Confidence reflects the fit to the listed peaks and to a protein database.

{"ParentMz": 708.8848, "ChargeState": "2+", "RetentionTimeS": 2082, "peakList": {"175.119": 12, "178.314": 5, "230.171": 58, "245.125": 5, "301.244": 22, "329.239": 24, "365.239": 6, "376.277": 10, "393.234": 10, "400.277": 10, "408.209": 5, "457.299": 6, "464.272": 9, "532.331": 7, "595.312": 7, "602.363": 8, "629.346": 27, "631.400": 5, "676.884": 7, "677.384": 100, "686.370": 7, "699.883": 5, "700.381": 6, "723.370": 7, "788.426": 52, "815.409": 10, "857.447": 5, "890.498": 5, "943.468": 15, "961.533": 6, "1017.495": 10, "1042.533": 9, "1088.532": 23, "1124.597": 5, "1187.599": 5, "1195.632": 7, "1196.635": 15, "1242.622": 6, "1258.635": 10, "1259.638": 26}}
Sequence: [TMT6plex]-VAGGN[Deamidated]GEQVLSR
Reliability: 0.99
PTMs: a TMT 6/10/11-plex tag on the N-terminus and deamidation on N5
Monoisotopic mass: 1415.7571 Da
Matched intensity: 53%
Cleavages seen: 9 of 11
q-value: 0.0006
Neutral mass: 1415.755 Da
Ions assigned: 175.119 -> y1 | 602.363 -> y5 | 788.426 -> y7 | 1017.495 -> y10 | 1088.532 -> y11 | 329.239 -> b1 | 400.277 -> b2 | 457.299 -> b3 | 629.346 -> b5 | 686.370 -> b6 | 815.409 -> b7 | 943.468 -> b8 | 1042.533 -> b9 | 245.125 -> y2-NH3 | 301.244 -> a1 | 699.883 -> prec-H2O^2+ | 230.171 -> whole tag | 700.381 -> prec-H2O^2+ isotope

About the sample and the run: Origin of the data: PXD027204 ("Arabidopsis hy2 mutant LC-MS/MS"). The sample derives from Arabidopsis thaliana. Conditions of this sample: strain: Col-4; material: seedlings; genotype: wild type; medium: half-strength Murashige and Skoog, 1% sucrose, agar; fraction: 5. Cleavage enzyme: trypsin. Spectra from Orbitrap Fusion Lumos, fragmentation method HCD.